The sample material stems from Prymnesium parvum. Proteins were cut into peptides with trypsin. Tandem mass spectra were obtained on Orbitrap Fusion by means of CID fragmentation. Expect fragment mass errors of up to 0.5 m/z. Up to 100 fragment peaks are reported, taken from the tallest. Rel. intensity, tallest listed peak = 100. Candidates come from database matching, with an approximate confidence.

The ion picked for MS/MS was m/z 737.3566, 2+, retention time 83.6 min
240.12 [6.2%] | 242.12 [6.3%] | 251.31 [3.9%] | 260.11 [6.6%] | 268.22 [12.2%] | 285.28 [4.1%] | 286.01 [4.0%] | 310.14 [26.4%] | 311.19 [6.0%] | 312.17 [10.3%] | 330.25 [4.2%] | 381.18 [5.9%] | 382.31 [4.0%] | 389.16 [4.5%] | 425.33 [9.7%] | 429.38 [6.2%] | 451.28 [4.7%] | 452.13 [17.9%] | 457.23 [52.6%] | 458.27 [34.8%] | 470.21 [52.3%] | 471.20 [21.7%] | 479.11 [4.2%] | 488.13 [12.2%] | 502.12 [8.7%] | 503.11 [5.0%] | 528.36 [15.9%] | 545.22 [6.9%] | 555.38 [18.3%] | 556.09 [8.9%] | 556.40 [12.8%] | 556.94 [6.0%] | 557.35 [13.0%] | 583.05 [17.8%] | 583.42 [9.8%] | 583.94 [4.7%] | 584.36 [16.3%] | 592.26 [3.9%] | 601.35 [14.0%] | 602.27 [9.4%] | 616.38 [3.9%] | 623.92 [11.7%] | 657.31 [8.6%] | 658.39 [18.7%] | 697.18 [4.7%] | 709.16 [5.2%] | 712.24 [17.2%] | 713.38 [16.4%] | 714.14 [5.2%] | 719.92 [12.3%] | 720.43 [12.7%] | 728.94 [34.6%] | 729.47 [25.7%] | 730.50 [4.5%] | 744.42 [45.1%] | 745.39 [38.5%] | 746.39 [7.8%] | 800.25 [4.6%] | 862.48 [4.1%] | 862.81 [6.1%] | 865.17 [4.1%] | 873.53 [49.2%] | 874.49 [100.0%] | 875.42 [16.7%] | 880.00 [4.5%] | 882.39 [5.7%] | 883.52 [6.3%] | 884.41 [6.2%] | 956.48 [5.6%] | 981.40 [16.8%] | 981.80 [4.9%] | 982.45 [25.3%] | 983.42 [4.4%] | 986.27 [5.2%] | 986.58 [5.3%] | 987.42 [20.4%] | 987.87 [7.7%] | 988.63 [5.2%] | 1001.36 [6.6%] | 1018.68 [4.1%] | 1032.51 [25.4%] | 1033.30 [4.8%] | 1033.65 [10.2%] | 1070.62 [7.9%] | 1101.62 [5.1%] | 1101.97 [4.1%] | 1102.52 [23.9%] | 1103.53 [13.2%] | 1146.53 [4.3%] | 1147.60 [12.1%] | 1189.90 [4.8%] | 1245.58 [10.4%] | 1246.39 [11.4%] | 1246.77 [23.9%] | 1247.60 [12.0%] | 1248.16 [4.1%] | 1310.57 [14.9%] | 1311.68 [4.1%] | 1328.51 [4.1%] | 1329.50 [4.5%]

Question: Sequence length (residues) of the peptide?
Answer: The peptide is 13 residues long.

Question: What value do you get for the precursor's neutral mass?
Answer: (m/z − 1.00728) × 2 = 1472.699 Da.

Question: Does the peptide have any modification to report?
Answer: None to report.

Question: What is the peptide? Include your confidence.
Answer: EVGSDIESTVFYK (prob. 99%)

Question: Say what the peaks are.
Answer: {"268.22": "b3-H2O", "286.01": "b3", "310.14": "y2", "457.23": "y3", "470.21": "b5-H2O", "471.20": "b5-H2O isotope", "488.13": "b5", "556.09": "y4", "583.42": "b6-H2O", "601.35": "b6", "657.31": "y5", "712.24": "b7-H2O", "744.42": "y6", "873.53": "y7", "986.58": "y8", "1101.62": "y9", "1146.53": "b11-H2O", "1245.58": "y11"}